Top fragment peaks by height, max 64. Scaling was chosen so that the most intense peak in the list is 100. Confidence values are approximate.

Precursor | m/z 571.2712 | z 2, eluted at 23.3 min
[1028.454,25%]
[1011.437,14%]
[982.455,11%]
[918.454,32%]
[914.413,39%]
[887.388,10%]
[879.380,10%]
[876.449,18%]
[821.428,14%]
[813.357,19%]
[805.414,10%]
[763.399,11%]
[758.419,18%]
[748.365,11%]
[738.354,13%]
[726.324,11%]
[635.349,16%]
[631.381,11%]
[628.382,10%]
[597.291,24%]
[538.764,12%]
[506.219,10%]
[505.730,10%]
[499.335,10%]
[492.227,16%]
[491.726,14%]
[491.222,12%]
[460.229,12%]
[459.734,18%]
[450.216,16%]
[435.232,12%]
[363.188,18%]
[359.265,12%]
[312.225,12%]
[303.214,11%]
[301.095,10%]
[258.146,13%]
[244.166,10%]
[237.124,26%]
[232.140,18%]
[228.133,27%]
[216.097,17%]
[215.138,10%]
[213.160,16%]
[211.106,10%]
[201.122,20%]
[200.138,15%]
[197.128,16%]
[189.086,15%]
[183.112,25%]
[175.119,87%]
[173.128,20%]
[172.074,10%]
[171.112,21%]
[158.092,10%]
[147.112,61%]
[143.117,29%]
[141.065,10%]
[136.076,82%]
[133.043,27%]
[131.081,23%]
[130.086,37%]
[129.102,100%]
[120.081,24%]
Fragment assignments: 147.11 [y1 +K], 363.19 [y3 +SE], 450.22 [y4 +S], 597.29 [y5 +F], 726.32 [y6 +E], 813.36 [y7 +S], 914.41 [y8 +T], 1028.45 [y9 +N], 228.13 [b2 +IN], 129.10 [y1-H2O], 130.09 [y1-NH3], 258.15 [y2-H2O], 1011.44 [y9-NH3], 505.73 [y9-H2O²⁺], 506.22 [y9-NH3²⁺], 211.11 [b2-NH3], 200.14 [a2], 120.08 [Imm-F]
Potential peptides:
* INTSEFSSEK	0.99
PTMs: none
Chemical formula: C48H76N12O20
Monoisotopic mass: 1140.5299 Da
Precursor mass error: -1.8 ppm
Explained intensity: 36%
Backbone bonds with an ion: 8 of 9
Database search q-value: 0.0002
Residues the ladder does not order: S8-E9

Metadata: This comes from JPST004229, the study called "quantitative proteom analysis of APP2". Sample origin: Arabidopsis thaliana. The peptides come from proteins digested with trypsin. Fragmentation by HCD; spectra measured on Orbitrap Exploris 480.